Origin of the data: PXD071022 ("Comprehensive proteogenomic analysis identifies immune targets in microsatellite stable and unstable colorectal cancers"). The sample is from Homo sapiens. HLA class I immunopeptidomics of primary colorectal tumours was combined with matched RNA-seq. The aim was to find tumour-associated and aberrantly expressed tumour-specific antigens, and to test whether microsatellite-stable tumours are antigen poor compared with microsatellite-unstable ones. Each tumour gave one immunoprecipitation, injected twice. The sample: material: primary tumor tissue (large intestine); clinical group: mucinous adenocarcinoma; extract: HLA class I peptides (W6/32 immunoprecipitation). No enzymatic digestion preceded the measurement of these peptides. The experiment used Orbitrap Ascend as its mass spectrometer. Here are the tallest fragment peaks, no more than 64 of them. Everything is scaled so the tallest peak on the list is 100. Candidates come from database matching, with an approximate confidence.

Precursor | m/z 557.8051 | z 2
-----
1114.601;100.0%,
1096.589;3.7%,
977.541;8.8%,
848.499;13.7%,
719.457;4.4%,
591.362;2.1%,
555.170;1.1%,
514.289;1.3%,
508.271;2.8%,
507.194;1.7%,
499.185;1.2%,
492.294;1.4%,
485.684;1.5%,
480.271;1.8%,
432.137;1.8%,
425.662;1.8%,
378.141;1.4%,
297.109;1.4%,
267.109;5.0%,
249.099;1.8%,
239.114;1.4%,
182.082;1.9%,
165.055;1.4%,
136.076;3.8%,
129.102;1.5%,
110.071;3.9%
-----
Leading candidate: HEEKVFRAV
Assignment confidence: 99%
Modifications: none | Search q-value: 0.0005
Peak labels:
* 110.071 = immonium H
* 239.114 = a2
* 249.099 = b2-H2O
* 267.109 = b2
* 378.141 = b3-H2O
* 480.271 = y8-H2O^2
* 492.294 = y4
* 591.362 = y5
* 719.457 = y6
* 848.499 = y7
* 977.541 = y8
* 1114.601 = precursor